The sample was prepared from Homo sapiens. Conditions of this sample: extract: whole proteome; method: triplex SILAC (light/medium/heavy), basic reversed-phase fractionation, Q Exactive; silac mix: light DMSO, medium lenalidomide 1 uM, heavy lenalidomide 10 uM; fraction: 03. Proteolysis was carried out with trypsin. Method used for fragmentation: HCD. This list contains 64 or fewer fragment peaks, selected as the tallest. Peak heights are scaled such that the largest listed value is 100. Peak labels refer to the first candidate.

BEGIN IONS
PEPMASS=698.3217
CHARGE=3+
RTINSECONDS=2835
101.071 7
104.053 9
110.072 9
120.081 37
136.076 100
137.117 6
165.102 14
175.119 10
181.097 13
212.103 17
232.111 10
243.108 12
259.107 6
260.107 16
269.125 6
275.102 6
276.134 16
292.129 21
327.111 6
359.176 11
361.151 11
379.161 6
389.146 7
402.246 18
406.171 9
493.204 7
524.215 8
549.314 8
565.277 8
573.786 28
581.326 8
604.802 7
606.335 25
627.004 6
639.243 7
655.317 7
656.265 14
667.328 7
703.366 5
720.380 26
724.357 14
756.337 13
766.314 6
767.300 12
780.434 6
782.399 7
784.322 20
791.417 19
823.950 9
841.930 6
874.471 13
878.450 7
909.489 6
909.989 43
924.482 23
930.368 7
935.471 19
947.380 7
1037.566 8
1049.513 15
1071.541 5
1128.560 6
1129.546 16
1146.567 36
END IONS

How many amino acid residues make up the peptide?
It has 19 residues.

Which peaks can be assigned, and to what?
y1 +R (175.119); y4 +GAV (402.246); y5 +F (549.314); y6 +G (606.335); y7 +N (720.380); y8 +A (791.417); y9 +S (878.450); y10 +G (935.471); y11 +N (1049.513); y12 +P (1146.567); y12++ (573.786); y13++ +Y (655.317); b2 +YQ (292.129); b3 +S (379.161); b5 +YN (656.265); b6 +Q (784.322); y12-H2O (1128.560); y12-NH3 (1129.546); y12-NH3++ (565.277); b2-NH3 (275.102); b3-H2O (361.151); b4-H2O (524.215); b5-NH3 (639.243); b6-H2O (766.314); b6-NH3 (767.300); b7-NH3 (930.368); a6 (756.337); int PN (212.103); int NQ (243.108); int PNG (269.125); int FGA (276.134); int YNQ (406.171); int QSYN (493.204); Imm-Q (101.071); Imm-F (120.081); Imm-Y (136.076)

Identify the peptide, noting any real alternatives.
YQSYNQYPNGSANGFGAVR
How sure: secure

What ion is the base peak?
Peak at m/z 136.076, assigned Imm-Y: the immonium ion of tyrosine.